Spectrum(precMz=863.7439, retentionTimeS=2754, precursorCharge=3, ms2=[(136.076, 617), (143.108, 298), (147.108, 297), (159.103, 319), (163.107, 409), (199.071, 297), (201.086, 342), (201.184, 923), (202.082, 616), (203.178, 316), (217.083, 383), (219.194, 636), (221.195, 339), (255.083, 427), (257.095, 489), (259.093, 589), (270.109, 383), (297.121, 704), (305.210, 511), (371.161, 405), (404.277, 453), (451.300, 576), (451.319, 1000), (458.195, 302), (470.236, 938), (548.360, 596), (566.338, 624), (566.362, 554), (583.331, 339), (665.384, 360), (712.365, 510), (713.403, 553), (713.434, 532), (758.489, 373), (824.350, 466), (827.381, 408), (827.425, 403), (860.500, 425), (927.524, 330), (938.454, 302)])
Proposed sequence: [Acetyl]-ASNPPFQLEDQTDEDFFDK[iTRAQ8plex] (confidence 0.60); another sequence or form (confidence 0.40)
Fragment annotation: b2 at 201.086, b3-H2O at 297.121, y1 at 451.319, y2 at 566.338, y3 at 713.403

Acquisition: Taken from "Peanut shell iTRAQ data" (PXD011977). The sample comes from Arachis hypogaea. Sample details: run type: fraction series; material: shell; extract: high-pH reversed-phase peptide fraction; itraq channels: mixed treatment conditions. enzyme=trypsin. Mass spectrometer: TripleTOF 5600.